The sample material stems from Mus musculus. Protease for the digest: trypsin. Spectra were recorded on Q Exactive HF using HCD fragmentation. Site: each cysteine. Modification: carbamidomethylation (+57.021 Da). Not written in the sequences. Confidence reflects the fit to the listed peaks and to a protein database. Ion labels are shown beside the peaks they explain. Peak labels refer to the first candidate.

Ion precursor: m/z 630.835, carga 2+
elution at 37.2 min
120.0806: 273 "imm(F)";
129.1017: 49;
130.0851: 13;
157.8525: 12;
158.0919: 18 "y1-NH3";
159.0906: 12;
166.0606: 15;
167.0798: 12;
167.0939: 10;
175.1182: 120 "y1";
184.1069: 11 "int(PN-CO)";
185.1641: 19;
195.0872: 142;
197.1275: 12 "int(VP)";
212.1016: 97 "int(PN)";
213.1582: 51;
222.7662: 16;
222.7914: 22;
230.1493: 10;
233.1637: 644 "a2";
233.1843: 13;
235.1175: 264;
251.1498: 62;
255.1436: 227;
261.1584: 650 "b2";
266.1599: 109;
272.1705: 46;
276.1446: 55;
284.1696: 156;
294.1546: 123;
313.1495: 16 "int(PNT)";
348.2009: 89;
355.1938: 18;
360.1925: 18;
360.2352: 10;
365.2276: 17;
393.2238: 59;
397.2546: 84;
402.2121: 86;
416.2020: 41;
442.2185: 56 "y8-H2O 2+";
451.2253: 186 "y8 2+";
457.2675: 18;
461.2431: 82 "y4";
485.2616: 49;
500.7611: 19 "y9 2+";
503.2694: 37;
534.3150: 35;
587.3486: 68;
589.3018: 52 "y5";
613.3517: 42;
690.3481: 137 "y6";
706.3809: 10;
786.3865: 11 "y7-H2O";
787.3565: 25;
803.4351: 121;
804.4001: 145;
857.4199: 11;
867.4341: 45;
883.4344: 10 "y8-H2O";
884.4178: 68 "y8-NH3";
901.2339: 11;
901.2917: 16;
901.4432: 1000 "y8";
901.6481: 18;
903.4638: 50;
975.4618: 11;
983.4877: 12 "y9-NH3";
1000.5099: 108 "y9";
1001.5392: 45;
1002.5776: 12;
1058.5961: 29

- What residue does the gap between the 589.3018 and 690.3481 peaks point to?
  The spacing comes out at 101.0463. That corresponds to threonine (T), residue mass 101.0477.

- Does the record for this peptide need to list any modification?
  None to report.

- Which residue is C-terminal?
  R, arginine.

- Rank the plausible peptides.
  LFVPNTQTGQR
Certainty: firm

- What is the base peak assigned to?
  Ion: y8. m/z: 901.4432. Corresponds to the last 8 residues (PNTQTGQR), charge 1+.

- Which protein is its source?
  Inositol polyphosphate 5-phosphatase OCRL (Ocrl, Q6NVF0), residues 208 to 218.